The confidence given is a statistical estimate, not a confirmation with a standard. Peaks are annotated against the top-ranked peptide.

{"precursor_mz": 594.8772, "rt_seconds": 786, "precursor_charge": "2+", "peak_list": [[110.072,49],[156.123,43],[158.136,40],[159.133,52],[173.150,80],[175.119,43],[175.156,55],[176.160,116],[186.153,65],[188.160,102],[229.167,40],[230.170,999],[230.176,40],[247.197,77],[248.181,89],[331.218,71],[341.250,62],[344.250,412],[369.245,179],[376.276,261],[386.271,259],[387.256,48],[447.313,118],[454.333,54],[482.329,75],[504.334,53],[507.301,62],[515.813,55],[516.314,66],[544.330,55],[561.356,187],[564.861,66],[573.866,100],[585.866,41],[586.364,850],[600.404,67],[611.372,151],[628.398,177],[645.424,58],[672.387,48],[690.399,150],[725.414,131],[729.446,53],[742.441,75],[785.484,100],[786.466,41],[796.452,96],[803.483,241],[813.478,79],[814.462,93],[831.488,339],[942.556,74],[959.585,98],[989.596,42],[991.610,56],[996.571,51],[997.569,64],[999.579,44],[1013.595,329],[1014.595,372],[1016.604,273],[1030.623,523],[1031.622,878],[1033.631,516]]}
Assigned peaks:
- cleaved tag, 230.170
- y1, 376.276
- b1, 386.271
- y2, 447.313
- b2-NH3, 482.329
- prec-H2O++, 585.866
- prec-NH3++, 586.364
- y5-H2O, 672.387
- y5, 690.399
- b5-NH3, 725.414
- b5, 742.441
- a6, 785.484
- b6-NH3, 796.452
- y6, 803.483
- b6, 813.478
Ranking: {"(tmt)-RLGDAAK(tmt)": 0.85}
PTMs: a TMT 6/10/11-plex tag on the N-terminus and a TMT 6/10/11-plex tag on K7 | Chemical formula: C46[13C]8H95N13[15N]2O14 | Calculated monoisotopic mass: 1187.7392 Da | Intensity explained: 35% | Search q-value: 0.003 | Precursor neutral mass: 1187.740 Da

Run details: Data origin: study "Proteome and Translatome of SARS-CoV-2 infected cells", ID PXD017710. Species sampled: Homo sapiens. The sample: run type: fraction series; material: cells; fraction: 4. Protease: trypsin. MS instrument: Q Exactive HF | fragmentation: HCD.